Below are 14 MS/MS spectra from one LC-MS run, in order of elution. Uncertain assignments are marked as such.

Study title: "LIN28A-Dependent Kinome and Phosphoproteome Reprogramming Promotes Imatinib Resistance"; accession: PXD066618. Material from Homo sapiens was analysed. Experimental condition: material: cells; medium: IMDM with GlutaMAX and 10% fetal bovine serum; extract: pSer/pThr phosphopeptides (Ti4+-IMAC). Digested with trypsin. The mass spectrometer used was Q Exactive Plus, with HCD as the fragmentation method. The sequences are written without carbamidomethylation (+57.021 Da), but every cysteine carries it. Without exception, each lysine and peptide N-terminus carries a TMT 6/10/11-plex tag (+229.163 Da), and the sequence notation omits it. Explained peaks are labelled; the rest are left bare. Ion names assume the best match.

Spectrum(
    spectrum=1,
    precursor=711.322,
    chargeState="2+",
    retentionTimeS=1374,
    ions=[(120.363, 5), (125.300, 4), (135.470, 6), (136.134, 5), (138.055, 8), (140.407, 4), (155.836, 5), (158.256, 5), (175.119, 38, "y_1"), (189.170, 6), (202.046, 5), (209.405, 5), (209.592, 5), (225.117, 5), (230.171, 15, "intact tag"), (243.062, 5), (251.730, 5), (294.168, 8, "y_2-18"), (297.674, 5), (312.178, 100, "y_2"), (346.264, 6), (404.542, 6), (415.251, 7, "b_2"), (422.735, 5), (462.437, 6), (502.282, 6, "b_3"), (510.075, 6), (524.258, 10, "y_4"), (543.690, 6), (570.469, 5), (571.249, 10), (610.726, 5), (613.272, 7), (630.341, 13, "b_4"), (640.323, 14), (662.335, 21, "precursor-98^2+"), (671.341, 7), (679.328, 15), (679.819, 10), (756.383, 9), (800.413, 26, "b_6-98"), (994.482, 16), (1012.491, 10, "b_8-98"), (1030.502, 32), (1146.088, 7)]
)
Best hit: GQSQTS(+79.97)PDHR
Certainty: 90%
Other contenders: GQSQT(+79.97)SPDHR 5%
The doubt is over which residue is modified.
Elemental formula: C51[13C]4H90N18[15N]O23P; Monoisotopic mass: 1420.6299 Da; Backbone bonds with an ion: 6 of 9

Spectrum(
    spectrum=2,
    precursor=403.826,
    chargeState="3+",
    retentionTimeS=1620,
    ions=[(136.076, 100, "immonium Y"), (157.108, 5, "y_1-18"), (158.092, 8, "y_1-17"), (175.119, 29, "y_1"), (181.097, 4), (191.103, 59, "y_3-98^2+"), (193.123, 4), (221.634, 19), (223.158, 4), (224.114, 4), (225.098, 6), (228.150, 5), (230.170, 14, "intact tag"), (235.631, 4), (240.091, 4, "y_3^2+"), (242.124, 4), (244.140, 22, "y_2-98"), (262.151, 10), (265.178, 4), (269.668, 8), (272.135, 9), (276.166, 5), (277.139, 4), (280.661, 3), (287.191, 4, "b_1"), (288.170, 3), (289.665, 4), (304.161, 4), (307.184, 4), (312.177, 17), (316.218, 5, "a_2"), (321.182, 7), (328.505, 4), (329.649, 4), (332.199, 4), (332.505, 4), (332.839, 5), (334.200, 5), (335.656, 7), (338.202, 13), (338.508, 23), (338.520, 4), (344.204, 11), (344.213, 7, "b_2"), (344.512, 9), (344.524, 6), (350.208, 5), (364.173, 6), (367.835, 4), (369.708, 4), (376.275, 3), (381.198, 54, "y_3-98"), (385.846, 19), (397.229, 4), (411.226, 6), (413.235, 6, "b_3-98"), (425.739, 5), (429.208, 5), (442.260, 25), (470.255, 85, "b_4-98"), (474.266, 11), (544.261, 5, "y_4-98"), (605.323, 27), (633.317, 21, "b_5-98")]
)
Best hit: GGS(+79.97)GYHS(+79.97)R
Certainty: 99%
Elemental formula: C41[13C]4H71N14[15N]O20P2; Monoisotopic mass: 1208.4580 Da; Backbone bonds with an ion: 4 of 7

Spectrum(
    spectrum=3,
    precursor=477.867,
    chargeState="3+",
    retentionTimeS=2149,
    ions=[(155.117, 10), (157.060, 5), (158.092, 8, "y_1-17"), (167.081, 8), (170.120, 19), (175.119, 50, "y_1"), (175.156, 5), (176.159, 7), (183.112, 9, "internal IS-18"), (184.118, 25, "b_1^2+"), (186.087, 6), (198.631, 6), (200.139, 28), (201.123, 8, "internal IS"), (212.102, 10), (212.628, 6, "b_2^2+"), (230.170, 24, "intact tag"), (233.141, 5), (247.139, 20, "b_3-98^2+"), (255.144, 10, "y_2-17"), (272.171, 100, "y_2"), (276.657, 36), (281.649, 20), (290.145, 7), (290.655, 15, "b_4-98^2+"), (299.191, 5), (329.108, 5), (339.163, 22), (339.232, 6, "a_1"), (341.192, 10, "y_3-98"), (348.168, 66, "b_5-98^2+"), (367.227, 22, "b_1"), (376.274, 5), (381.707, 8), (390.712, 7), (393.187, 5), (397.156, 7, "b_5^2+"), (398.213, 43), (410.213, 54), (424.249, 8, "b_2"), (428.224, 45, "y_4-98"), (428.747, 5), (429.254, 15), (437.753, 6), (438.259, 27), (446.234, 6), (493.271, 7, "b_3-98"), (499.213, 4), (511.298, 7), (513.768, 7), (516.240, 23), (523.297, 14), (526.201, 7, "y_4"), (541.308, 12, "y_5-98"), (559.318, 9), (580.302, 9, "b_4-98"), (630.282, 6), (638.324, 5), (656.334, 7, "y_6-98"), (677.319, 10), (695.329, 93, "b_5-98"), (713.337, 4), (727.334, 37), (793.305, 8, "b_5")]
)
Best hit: HGS(+79.97)SDISS(+79.97)PR
Certainty: 90%
Other contenders: HGSS(+79.97)DISS(+79.97)PR 5%
The doubt is over which residue is modified.
Elemental formula: C49[13C]4H89N16[15N]O25P2; Monoisotopic mass: 1430.5795 Da; Backbone bonds with an ion: 6 of 9

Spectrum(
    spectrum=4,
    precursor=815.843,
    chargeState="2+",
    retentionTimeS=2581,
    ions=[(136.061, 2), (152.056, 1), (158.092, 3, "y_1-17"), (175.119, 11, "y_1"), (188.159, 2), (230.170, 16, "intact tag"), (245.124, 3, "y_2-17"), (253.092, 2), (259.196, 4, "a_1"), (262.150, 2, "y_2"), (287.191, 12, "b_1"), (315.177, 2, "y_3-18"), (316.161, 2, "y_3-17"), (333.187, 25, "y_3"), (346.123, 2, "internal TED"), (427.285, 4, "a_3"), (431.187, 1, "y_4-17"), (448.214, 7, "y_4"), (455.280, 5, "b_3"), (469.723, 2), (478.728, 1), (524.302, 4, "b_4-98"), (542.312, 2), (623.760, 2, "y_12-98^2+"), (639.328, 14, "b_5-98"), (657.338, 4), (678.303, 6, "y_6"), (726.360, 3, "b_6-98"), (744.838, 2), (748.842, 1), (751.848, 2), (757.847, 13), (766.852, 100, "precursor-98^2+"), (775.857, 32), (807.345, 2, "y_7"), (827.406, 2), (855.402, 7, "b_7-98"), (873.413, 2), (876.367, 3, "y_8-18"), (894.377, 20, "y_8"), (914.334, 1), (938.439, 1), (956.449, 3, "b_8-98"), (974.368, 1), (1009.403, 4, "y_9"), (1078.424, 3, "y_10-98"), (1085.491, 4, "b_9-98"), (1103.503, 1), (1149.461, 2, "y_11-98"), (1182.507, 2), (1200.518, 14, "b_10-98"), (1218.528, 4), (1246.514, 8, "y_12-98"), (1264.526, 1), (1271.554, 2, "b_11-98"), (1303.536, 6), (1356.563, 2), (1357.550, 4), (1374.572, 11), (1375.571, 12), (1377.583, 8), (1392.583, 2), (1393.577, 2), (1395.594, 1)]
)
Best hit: GPAS(+79.97)DSETEDASR
Certainty: 95%
Other contenders: GPASDS(+79.97)ETEDASR 5%
The doubt is over which residue is modified.
Elemental formula: C58[13C]4H101N17[15N]O31P; Monoisotopic mass: 1629.6722 Da; Backbone bonds with an ion: 10 of 12

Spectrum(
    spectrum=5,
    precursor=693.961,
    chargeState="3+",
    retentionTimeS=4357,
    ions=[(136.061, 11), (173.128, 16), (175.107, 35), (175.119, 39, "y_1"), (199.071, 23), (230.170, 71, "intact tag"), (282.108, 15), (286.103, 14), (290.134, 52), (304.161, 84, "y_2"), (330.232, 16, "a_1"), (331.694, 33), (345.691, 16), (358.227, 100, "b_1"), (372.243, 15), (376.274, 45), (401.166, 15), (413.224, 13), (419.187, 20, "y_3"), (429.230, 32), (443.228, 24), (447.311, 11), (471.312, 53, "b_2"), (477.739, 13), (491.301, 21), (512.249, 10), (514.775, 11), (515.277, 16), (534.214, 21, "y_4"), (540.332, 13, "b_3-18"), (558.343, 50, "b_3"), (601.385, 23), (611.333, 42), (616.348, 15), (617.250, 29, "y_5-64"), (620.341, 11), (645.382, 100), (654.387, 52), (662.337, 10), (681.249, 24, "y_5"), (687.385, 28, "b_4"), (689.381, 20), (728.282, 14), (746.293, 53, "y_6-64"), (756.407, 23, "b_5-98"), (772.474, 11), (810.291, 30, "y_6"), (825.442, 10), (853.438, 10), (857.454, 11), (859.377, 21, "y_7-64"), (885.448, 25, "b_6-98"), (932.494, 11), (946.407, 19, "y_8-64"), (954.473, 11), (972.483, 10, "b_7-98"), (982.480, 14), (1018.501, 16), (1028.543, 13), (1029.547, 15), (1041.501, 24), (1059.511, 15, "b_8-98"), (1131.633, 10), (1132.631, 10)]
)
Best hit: QLSES(+79.97)ESSLEM(+15.99)DDER
Certainty: 95%
Elemental formula: C76[13C]4H132N20[15N]O39PS; Monoisotopic mass: 2078.8554 Da; Backbone bonds with an ion: 10 of 14

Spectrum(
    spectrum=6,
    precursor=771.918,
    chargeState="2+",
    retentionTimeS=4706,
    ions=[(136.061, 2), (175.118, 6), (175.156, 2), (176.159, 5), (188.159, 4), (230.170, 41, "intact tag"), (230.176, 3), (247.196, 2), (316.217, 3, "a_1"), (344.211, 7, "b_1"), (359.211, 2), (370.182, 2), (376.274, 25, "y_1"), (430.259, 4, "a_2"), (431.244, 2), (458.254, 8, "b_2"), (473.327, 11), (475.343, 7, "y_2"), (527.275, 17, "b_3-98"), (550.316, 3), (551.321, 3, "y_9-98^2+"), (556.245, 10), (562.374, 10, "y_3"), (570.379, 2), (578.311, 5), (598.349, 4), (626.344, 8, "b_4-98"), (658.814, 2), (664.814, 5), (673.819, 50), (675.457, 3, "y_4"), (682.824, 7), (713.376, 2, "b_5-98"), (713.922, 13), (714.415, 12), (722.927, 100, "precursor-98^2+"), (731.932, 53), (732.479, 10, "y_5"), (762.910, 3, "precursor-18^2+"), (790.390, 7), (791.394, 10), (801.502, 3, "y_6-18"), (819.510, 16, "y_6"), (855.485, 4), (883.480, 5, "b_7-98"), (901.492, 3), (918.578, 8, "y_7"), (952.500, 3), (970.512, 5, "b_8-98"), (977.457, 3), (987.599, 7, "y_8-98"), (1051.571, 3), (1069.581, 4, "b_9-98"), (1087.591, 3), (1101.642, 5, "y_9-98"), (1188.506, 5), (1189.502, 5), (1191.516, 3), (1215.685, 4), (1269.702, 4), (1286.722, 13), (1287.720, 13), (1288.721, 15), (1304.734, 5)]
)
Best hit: NNS(+79.97)VSGLSVK
Certainty: 99%
Elemental formula: C57[13C]8H114N15[15N]2O23P; Monoisotopic mass: 1541.8220 Da; Backbone bonds with an ion: 9 of 9

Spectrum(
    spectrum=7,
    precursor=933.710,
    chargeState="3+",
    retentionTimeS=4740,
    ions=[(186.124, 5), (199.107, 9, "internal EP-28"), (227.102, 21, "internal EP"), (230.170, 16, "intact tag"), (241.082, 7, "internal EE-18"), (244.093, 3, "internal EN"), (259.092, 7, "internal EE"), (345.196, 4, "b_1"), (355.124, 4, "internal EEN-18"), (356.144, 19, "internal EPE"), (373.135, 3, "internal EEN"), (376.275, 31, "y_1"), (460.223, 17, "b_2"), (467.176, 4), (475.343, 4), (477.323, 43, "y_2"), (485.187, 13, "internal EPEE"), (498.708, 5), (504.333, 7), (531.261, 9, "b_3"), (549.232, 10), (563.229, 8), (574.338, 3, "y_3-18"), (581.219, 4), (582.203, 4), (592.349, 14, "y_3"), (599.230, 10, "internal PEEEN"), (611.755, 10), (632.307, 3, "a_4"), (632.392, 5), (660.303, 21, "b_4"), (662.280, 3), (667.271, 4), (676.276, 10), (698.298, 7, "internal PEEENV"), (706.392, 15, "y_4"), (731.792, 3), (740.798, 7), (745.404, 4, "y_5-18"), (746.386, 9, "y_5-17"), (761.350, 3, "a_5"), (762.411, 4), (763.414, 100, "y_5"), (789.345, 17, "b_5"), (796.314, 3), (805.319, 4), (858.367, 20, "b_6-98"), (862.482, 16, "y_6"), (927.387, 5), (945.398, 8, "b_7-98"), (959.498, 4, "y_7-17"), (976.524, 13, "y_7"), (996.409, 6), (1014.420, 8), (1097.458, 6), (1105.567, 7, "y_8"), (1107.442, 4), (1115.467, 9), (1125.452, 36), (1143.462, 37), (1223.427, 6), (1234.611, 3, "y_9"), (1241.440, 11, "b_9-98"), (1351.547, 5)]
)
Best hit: DDAEES(+79.97)SS(+79.97)EPEEENVGNDTK
Certainty: 65%
Other contenders: DDAEESS(+79.97)S(+79.97)EPEEENVGNDTK 30%
The doubt is over which residue is modified.

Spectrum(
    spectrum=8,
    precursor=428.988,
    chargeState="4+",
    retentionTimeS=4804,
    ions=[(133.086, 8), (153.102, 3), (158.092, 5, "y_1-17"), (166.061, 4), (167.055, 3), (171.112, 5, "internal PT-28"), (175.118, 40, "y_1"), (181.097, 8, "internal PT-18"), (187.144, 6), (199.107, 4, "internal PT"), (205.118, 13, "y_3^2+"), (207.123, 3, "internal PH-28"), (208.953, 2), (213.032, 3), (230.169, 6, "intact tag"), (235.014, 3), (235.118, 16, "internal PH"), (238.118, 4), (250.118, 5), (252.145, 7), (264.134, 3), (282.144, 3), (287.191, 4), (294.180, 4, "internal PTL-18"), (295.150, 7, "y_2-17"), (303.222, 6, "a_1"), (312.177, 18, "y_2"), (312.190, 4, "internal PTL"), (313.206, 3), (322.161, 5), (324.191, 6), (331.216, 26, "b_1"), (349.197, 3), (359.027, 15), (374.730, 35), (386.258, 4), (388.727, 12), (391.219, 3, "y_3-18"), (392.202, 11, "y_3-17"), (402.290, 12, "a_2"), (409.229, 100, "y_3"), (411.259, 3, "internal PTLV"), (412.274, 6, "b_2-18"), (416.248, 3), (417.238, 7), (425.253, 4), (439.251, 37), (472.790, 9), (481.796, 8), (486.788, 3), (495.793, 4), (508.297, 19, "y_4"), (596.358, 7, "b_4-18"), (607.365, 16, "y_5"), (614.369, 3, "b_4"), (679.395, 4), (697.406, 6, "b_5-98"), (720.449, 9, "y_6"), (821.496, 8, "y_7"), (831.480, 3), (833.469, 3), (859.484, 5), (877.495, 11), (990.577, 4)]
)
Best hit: TVPST(+79.97)PTLVVPHR
Certainty: 90%
Other contenders: TVPS(+79.97)TPTLVVPHR 10%
The doubt is over which residue is modified.
Elemental formula: C71[13C]4H127N19[15N]O23P; Monoisotopic mass: 1711.9225 Da; Backbone bonds with an ion: 9 of 12

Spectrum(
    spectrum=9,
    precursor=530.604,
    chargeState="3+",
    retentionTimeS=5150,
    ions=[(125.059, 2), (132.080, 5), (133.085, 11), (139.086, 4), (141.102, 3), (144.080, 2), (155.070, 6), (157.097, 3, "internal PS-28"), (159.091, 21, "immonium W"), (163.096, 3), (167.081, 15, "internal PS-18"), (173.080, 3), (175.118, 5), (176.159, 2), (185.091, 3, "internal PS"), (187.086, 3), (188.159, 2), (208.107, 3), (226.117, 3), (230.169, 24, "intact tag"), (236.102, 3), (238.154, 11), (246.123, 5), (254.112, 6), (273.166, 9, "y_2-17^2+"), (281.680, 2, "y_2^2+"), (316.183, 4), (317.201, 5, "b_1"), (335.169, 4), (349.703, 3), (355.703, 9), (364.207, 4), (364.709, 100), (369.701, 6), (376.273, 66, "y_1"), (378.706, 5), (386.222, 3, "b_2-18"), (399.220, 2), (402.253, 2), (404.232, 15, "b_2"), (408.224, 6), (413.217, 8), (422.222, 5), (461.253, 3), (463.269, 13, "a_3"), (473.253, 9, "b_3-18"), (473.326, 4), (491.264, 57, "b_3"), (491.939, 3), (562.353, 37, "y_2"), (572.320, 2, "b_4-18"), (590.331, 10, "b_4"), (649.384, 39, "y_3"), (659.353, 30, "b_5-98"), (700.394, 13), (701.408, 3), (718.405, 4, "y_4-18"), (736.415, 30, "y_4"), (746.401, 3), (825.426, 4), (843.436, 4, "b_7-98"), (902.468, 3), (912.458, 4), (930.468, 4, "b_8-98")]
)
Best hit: SSSVS(+79.97)PSSWK
Certainty: 99%
Elemental formula: C61[13C]8H111N14[15N]2O24P; Monoisotopic mass: 1588.7904 Da; Backbone bonds with an ion: 8 of 9

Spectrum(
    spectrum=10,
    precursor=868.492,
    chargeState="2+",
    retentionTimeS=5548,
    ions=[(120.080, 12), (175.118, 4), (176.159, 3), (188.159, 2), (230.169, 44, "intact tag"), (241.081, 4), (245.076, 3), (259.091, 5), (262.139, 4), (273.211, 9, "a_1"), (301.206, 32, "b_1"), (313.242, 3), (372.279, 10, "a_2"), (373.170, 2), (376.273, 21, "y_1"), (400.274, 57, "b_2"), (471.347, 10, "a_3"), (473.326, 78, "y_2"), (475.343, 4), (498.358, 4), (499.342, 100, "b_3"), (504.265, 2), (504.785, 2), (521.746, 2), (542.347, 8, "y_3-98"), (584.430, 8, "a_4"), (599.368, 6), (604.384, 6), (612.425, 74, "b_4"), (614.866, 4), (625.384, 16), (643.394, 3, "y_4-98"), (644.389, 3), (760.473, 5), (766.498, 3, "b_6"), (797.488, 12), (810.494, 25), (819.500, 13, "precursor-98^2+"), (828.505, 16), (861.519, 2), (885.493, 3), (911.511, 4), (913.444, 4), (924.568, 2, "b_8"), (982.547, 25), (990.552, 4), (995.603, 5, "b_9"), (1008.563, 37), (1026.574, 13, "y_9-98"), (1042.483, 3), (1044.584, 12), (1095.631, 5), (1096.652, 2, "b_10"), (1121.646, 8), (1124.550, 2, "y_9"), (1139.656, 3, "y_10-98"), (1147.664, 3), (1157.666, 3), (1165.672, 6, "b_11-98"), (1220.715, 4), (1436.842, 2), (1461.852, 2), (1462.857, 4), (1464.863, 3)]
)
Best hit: AVVLPGGTATS(+79.97)PK
Certainty: 99%
Elemental formula: C69[13C]8H133N16[15N]2O24P; Monoisotopic mass: 1734.9687 Da; Backbone bonds with an ion: 10 of 12

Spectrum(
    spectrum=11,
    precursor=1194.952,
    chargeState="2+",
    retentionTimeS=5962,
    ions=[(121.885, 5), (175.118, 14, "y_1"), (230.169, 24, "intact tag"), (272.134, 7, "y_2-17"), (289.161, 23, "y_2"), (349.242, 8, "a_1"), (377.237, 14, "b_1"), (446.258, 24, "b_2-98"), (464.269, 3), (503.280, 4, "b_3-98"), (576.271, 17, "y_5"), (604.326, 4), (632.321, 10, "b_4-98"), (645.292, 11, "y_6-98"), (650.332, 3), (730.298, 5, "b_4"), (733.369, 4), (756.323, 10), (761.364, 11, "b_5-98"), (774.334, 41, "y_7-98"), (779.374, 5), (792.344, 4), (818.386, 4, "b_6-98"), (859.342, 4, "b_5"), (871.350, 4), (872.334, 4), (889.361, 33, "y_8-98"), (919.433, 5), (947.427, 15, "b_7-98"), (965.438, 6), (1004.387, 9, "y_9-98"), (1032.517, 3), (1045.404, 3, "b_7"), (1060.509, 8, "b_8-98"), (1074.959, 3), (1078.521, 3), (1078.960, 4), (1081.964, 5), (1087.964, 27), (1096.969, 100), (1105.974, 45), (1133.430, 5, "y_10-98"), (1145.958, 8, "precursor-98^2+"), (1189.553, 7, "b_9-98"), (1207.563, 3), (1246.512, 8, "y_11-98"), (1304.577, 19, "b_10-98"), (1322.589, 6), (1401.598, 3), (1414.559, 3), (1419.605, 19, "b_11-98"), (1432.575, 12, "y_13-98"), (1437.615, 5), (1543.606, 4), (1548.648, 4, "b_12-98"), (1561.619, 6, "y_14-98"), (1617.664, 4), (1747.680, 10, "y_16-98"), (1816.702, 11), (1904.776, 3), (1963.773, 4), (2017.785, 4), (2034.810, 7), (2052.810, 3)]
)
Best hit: FS(+79.97)GEEGEIEDDES(+79.97)GTENR
Certainty: 98%
Elemental formula: C87[13C]4H140N23[15N]O47P2; Monoisotopic mass: 2387.8882 Da; Backbone bonds with an ion: 7 of 17

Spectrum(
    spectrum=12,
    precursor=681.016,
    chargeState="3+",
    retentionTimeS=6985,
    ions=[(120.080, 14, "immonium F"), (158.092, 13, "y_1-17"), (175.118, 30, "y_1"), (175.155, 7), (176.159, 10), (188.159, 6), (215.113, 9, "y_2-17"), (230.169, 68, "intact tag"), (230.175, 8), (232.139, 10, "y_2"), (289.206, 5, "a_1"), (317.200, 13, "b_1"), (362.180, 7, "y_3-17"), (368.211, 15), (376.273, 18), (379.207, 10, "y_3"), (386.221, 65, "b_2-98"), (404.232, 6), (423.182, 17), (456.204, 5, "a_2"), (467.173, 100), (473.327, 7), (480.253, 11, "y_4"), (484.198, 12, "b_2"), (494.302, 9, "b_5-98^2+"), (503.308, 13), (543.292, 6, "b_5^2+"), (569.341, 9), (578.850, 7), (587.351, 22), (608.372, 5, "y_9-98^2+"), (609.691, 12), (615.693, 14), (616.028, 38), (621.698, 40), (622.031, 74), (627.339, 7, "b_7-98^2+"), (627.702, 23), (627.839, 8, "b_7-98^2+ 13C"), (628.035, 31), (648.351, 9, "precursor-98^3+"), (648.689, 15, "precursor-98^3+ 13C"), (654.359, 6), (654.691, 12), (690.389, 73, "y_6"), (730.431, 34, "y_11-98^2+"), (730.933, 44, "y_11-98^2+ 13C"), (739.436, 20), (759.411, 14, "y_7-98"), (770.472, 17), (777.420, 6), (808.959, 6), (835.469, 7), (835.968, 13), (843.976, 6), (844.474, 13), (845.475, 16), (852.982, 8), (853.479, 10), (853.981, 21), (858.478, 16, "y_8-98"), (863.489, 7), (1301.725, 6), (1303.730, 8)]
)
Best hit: SS(+79.97)PFKVS(+79.97)PLTFGR
Certainty: 99%
Elemental formula: C82[13C]8H145N19[15N]2O28P2; Monoisotopic mass: 2040.0252 Da; Backbone bonds with an ion: 8 of 12

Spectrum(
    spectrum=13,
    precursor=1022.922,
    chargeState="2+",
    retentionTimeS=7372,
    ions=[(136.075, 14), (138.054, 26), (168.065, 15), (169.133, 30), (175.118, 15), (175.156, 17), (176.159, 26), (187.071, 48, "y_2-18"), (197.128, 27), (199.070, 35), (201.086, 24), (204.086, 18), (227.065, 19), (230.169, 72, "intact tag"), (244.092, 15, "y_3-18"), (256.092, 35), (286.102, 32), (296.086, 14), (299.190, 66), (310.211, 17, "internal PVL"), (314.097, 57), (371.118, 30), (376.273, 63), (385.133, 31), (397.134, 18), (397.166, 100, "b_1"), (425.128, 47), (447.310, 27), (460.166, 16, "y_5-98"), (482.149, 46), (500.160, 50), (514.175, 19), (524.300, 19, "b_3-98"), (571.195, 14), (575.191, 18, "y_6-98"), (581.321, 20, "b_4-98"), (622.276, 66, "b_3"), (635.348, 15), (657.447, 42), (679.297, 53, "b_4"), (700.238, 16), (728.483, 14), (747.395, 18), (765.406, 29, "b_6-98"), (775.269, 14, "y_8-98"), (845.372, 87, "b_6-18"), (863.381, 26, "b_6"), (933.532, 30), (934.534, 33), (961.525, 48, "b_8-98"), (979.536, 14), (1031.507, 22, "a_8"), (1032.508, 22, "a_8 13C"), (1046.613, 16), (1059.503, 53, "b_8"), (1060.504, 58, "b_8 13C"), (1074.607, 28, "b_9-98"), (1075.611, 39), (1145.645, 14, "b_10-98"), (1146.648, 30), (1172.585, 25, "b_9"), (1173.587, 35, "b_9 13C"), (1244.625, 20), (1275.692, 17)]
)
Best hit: S(+79.97)PQGPSPVLAEDS(+79.97)EGEG
Certainty: 99%
Elemental formula: C76[13C]4H128N19[15N]O38P2; Monoisotopic mass: 2043.8278 Da; Backbone bonds with an ion: 6 of 16

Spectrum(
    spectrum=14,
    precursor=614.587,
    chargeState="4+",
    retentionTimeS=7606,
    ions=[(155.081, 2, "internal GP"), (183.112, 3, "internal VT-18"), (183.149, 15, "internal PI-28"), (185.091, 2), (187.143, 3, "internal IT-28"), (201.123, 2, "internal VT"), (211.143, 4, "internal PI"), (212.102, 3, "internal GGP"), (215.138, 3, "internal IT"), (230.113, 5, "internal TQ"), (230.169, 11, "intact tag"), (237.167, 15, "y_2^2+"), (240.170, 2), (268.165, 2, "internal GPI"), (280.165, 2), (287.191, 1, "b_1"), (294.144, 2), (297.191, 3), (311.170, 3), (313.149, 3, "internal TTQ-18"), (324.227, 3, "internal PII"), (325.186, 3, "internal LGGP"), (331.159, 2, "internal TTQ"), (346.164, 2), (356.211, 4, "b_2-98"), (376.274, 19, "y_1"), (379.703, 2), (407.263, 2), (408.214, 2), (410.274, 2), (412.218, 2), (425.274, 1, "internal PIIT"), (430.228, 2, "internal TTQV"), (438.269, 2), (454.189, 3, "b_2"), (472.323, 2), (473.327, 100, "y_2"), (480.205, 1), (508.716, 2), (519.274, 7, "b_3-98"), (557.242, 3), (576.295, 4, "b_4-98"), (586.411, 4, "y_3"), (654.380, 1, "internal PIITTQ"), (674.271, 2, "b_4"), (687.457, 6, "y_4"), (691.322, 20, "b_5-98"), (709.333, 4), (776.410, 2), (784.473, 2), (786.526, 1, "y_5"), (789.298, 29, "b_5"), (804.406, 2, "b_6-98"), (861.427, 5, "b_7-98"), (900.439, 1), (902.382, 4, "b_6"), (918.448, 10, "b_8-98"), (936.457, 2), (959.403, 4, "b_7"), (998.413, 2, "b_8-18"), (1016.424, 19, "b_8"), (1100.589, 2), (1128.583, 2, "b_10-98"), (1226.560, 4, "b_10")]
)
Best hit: GS(+79.97)YGDLGGPIITTQVTIPK
Certainty: 99%
Elemental formula: C102[13C]8H182N23[15N]2O35P; Monoisotopic mass: 2454.3177 Da; Backbone bonds with an ion: 13 of 18